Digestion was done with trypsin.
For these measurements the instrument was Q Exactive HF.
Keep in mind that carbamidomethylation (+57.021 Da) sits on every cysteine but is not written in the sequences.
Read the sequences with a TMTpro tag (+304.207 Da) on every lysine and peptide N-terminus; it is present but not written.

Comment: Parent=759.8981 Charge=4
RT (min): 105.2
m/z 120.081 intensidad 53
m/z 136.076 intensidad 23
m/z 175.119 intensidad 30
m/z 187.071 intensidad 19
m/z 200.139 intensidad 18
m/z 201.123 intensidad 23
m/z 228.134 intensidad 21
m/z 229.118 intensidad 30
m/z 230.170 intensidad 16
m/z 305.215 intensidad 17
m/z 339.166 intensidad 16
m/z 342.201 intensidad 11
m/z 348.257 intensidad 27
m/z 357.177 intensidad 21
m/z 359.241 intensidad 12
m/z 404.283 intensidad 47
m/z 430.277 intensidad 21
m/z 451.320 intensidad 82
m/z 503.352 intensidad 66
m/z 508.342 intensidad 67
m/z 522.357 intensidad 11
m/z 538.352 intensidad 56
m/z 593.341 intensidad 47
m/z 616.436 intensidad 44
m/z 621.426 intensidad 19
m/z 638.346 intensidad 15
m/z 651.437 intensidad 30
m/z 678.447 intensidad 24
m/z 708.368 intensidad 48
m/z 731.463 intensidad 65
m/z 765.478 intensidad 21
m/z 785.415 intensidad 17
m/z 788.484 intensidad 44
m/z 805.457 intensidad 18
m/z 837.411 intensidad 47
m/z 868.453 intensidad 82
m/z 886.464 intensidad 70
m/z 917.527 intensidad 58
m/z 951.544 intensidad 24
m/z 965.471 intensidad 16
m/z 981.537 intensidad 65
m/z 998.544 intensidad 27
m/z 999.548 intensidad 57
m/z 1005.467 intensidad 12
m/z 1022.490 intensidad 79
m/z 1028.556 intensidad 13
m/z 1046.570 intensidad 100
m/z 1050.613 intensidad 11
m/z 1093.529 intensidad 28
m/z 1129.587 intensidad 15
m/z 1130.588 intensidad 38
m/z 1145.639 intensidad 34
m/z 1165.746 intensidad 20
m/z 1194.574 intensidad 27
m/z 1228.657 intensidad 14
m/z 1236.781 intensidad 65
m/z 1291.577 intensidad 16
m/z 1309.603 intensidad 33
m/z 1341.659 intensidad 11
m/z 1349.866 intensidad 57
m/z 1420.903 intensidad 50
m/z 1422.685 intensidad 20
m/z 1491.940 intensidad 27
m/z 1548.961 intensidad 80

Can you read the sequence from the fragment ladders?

The precursor ion at m/z 759.8981 carries charge 4+, so its neutral mass is 3035.563 Da.

y series, C-terminal end first, starting from the mass of water plus a proton (19.018):
y1 175.119: +156.101 = R
y3 359.241: +184.122 = possibly A + L/I
y4 430.277: +71.036 = A
y5 593.341: +163.064 = Y
y6 708.368: +115.027 = D
y7 837.411: +129.043 = E
y8 965.471: +128.060 = Q
y9 1022.490: +57.019 = G
y10 1093.529: +71.039 = A
y11 1194.574: +101.045 = T
y12 1309.603: +115.029 = D
y13 1422.685: +113.082 = L/I
From the last y ion up to MH+: 1613.89 = an unread stretch

b series, N-terminal residue first, counted from a proton (1.007):
b1 404.283: +403.276 = V with the terminal +304.21
b2 503.352: +99.069 = V
b3 616.436: +113.084 = L/I
b4 731.463: +115.027 = D
b5 788.484: +57.021 = G
b6 917.527: +129.043 = E
b7 1046.570: +129.043 = E
b8 1145.639: +99.069 = V

Across the two ladders, b 1145.639 to the complement of y 1422.685: 469.25 = an unread stretch

That gives VVLDGEEV[gap 469.25]LDTAGQEDYA[gap 184.122]R; these steps do not settle the rest. Read L as L or I.

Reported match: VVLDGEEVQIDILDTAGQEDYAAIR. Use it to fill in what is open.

QIDI accounts for the 469.25 gap (calc. 469.254).
AI accounts for the 184.122 gap (calc. 184.121).
The peptide's calculated mass is 3035.562 Da.

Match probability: 0.99
Matched peaks: b7 at 1046.570, y9 at 1022.490, b2 at 503.352, b4 at 731.463, b6 at 917.527, y6 at 708.368, y5 at 593.341, b1 at 404.283, y7 at 837.411, b3 at 616.436, b5 at 788.484, b8 at 1145.639, y12 at 1309.603, internal LD at 229.118, y1 at 175.119, y10 at 1093.529, y11 at 1194.574, imm. Y at 136.076, internal LD-CO at 201.123, internal VQ at 228.134, y4 at 430.277, internal EVQ at 357.177, y13 at 1422.685, internal GE at 187.071, internal VQ-CO at 200.139, tag ion at 305.215, internal EVQ-H2O at 339.166, y8 at 965.471, b7-H2O at 1028.556, y3 at 359.241, y9-NH3 at 1005.467, internal IDI at 342.201
Probable co-eluting peptide: GFEFTLMVVGESGLGK [z=3] - y1 at 451.320, y2 at 508.342, y3 at 621.426, b3 at 638.346, y4 at 678.447, y5 at 765.478, b4 at 785.415, b5 at 886.464, y7 at 951.544, b6 at 999.548, y8 at 1050.613, b7 at 1130.588